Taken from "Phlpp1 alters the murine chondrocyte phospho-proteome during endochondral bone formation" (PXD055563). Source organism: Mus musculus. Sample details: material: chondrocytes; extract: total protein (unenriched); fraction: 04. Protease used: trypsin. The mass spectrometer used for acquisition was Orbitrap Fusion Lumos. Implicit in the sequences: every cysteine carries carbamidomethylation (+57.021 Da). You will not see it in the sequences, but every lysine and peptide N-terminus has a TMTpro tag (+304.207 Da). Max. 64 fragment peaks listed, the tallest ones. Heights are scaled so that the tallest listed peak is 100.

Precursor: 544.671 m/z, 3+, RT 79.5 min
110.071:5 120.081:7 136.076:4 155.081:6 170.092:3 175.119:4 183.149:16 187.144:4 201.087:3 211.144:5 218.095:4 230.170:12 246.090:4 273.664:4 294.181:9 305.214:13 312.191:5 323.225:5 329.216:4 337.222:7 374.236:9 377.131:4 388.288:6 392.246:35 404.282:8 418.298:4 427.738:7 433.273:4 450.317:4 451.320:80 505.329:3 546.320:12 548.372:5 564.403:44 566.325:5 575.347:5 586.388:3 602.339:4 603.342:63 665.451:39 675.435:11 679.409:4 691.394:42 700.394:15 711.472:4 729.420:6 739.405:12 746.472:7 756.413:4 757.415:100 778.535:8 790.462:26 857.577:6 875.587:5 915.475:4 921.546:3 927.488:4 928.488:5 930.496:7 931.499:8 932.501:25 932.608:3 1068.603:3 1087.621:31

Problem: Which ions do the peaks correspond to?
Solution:
451.320,y1 +K
564.403,y2 +L
665.451,y3 +T
778.535,y4 +L
875.587,y5 +P
932.608,y6 +G
392.246,b1 +S
546.320,b3 +PG
603.342,b4 +G
700.394,b5 +P
757.415,b6 +G
1068.603,b9 +PLT
857.577,y5-H2O
739.405,b6-H2O
575.347,a4
729.420,a6
155.081,internal PG
183.149,internal PL-CO
211.144,internal PL
294.181,internal PLT-H2O
312.191,internal PLT
305.214,cleaved tag

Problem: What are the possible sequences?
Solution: SPGGPGPLTLK (99%)

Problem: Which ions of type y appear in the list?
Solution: y1, y2, y3, y4, y5 and y6.

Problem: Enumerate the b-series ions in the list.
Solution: b1, b3, b4, b5, b6 and b9.